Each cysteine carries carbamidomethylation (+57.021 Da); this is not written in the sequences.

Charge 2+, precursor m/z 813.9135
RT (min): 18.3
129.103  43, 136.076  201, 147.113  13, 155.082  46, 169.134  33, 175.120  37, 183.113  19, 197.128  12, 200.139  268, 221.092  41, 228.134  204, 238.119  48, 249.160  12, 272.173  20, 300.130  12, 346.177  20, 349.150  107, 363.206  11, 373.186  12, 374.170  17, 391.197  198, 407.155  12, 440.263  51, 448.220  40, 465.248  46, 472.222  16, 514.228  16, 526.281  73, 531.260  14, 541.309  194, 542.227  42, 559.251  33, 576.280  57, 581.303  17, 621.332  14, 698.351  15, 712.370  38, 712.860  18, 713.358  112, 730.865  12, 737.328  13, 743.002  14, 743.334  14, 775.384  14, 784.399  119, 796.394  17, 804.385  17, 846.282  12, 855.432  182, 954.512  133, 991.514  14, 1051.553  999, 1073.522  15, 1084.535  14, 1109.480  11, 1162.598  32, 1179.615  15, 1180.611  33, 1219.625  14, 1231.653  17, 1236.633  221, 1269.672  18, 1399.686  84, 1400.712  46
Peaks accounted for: 175.120 y1; 272.173 y2; 440.263 y4; 541.309 y5; 713.358 y7; 784.399 y8; 855.432 y9; 954.512 y10; 1051.553 y11; 526.281 y11²⁺; 1179.615 y12; 1236.633 y13; 1399.686 y14; 228.134 b2; 391.197 b3; 448.220 b4; 576.280 b5; 1162.598 y12-NH3; 581.303 y12-H2O²⁺; 1219.625 y13-NH3; 373.186 b3-H2O; 374.170 b3-NH3; 559.251 b5-NH3; 200.139 a2; 363.206 a3; 169.134 int PV-CO; 197.128 int PV; 221.092 int YG; 349.150 int YGQ; 136.076 imm Y
Hits: {"NLYGQPVAAGDTPAPR": 0.99}
Mods: none | Theoretical neutral mass: 1625.8162 Da | Intensity explained: 83% | Bonds covered: 12 of 15 | From protein: RRP12-like protein (RRP12, Q5JTH9) | Position in protein: 695-710 | Protein's organism: Homo sapiens | Observed mass: 1625.812 Da

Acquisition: Sample source (organism): Homo sapiens. The data were collected using HCD fragmentation.